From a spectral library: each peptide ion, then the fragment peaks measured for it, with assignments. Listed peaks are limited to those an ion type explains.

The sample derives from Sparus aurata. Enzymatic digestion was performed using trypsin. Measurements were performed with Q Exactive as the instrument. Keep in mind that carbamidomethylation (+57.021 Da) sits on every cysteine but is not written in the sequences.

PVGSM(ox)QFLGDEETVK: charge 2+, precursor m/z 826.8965
120.080(25) imm(F) | 129.102(48) y1-18 | 130.085(19) y1-17 |
147.112(46) y1 | 169.133(100) a2 | 197.127(39) b2 |
201.122(19) TV internal | 226.154(21) a3 | 246.181(12) y2 |
254.149(16) b3 | 605.312(18) y5 | 777.355(41) y7 |
794.893(24) prec-64(2+) | 876.425(11) b8 | 890.442(38) y8 |
1037.508(28) y9 | 1165.567(11) y10 | 1392.653(15) y13-64 |
1456.653(16) y13
Confidence: 0.99